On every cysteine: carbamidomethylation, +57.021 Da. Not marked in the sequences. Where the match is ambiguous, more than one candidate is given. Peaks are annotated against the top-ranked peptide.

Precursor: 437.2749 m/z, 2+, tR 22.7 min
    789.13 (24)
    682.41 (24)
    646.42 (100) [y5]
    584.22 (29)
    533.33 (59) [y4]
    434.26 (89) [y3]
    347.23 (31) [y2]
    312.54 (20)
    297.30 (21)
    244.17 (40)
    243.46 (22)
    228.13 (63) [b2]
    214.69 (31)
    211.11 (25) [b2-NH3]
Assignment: VQIVSK(lac)K
Conf.: leaning, 65%
Next best: VQIVSKK(lac) [doubtful, 10%]

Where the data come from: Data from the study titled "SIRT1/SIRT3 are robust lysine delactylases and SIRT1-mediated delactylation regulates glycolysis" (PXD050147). Species: Homo sapiens. The sample: strain: HepG2; material: cells; health: hepatoblastoma; genotype: wild type; extract: lysine lactylation peptide enrichment (pan anti-Kla). Protease: trypsin. Precursors were fragmented using HCD; instrument: Q Exactive HF.